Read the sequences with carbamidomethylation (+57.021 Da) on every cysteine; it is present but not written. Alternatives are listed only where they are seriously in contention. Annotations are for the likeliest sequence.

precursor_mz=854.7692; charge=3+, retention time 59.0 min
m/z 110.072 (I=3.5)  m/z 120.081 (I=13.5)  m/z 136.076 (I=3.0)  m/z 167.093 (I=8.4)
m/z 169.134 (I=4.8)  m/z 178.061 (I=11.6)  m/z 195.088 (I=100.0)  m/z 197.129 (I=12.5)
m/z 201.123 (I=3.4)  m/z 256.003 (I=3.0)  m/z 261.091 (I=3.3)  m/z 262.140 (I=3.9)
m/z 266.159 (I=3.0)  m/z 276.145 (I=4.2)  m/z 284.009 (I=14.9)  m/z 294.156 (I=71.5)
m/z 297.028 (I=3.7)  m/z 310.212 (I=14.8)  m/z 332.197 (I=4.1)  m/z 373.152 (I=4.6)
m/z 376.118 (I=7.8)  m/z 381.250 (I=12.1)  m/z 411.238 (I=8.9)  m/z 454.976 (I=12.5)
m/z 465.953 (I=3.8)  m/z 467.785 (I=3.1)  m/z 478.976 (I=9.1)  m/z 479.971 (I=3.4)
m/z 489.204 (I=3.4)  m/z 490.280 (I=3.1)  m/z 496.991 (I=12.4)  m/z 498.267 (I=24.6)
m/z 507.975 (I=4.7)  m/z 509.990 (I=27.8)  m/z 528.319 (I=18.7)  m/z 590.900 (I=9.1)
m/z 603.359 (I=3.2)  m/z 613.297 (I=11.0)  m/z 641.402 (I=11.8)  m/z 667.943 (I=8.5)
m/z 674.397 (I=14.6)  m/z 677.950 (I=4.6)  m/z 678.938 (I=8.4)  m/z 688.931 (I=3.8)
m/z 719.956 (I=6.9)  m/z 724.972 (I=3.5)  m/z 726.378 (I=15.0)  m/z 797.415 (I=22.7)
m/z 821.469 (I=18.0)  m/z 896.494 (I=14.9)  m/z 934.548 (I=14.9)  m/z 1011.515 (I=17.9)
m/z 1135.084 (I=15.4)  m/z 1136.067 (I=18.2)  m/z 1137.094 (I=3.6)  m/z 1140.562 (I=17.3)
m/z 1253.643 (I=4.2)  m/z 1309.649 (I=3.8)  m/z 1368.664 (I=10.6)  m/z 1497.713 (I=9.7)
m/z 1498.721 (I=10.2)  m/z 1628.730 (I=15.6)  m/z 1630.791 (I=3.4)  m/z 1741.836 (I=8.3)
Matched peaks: y2 at 262.140; y4 at 498.267; y5 at 613.297; y6 at 726.378; y7 at 797.415; y8 at 896.494; y9 at 1011.515; y10 at 1140.562; y11 at 1253.643; y12 at 1368.664; y13 at 1497.713; y14 at 1628.730; y15 at 1741.836; y20(2+) at 1135.084; b2 at 195.088; b3 at 294.156; b5 at 490.280; b6 at 603.359; b7 at 674.397; b8 at 821.469; b8(2+) at 411.238; b9 at 934.548; b9(2+) at 467.785; b12 at 1309.649; b3-H2O at 276.145; a2 at 167.093; a3 at 266.159; int(VP-CO) at 169.134; int(VP) at 197.129; int(ME) at 261.091; int(PVL) at 310.212; int(LAF) at 332.197; int(MED) at 376.118; int(PVLA) at 381.250; int(IMED) at 489.204; int(PVLAF) at 528.319; int(PVLAFI) at 641.402; imm H at 110.072; imm F at 120.081; y13 iso1 at 1498.721
Ranking: {"GHVPVLAFIMEDLEDVALDHVDK": "high, 99%"}
Calculated mass: 2561.2836 Da; Mass error: +0.9 ppm; Cleavages seen: 18 of 22

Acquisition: Material from Homo sapiens was analysed. Protease: trypsin. Fragmentation method: HCD.